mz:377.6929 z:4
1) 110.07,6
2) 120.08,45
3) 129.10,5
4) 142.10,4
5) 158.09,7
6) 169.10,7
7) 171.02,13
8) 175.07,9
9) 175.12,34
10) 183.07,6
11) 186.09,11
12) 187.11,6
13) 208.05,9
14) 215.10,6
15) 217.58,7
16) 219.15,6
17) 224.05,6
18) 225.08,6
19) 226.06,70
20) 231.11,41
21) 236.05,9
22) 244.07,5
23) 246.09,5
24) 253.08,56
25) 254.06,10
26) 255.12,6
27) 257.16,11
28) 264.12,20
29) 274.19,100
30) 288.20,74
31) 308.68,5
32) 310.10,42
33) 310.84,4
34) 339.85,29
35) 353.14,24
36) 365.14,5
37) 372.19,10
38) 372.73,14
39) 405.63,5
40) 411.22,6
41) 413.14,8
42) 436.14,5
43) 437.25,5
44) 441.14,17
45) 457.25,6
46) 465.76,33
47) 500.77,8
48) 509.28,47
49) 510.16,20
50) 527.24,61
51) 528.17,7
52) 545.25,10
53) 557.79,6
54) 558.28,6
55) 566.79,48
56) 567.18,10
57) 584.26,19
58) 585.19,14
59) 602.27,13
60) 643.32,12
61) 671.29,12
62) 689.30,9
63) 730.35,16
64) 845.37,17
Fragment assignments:
m/z 288.20: y2
m/z 566.79: y10²⁺
m/z 509.28: y9²⁺
m/z 120.08: F immonium
m/z 175.12: y1
m/z 465.76: y8²⁺
m/z 339.85: y9³⁺
m/z 372.73: y6²⁺
m/z 602.27: b11-NH3²⁺
m/z 372.19: int. GEKG
m/z 500.77: y9-NH3²⁺
m/z 158.09: y1-NH3
m/z 558.28: y10-NH3²⁺
m/z 557.79: y10-H2O²⁺
m/z 411.22: y11³⁺
m/z 457.25: y8-NH3²⁺
m/z 437.25: y7²⁺
m/z 308.68: y5²⁺
m/z 310.84: y8³⁺
Matches:
* EFVDSGEKGRDLR (prob. 0.99)
Modified residues: none
Molecular formula: C63H102N20O23
Precursor error: -0.1 ppm
Intensity explained: 35%
Bonds covered: 9 of 12
From protein: Proto-oncogene Wnt-1 (WNT1, P04628)
Location: 183-195
Order taken from the database: E1-F2, G9-D11

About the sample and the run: Sample origin: Homo sapiens. Cleaved with trypsin. Fragmentation mode: HCD.